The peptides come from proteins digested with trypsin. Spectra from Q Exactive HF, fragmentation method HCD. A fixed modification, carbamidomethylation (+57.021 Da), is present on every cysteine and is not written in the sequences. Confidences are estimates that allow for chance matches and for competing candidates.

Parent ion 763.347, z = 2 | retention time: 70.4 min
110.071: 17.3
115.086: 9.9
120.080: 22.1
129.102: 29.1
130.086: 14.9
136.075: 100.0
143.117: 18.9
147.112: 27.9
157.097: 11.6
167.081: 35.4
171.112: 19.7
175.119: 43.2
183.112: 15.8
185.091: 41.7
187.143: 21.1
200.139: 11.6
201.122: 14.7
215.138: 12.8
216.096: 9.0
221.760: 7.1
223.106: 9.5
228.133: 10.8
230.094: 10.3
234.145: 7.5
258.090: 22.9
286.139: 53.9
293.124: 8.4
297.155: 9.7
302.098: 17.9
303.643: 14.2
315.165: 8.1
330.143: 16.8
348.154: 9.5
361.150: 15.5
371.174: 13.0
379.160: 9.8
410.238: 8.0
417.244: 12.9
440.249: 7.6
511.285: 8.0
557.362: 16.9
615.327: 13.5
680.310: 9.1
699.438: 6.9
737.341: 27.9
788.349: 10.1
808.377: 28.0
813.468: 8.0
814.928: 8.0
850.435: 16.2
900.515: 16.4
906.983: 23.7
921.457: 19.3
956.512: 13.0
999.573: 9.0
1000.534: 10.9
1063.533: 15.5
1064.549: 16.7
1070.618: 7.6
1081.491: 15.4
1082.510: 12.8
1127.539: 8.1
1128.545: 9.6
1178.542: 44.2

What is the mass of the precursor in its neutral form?
Computed: 1524.679 Da. Method: (m/z − 1.00728) × 2.

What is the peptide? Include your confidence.
PSYPCLAGPCTFR
Match confidence: 99%
Lower-ranked matches: -

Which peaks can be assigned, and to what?
136.075 [Imm-Y], 1178.542 [y10], 175.119 [y1], 185.091 [b2], 167.081 [b2-H2O], 808.377 [y7], 737.341 [y6], 120.080 [Imm-F], 921.457 [y8], 330.143 [b3-H2O], 1081.491 [y9], 371.174 [internal PCL], 157.097 [a2], 348.154 [b3], 680.310 [y5]

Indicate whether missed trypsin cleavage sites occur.
None were missed.

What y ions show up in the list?
y1, y5, y6, y7, y8, y9 and y10.

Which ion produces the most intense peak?
Ion Imm-Y is the peak at m/z 136.075: the immonium ion of tyrosine.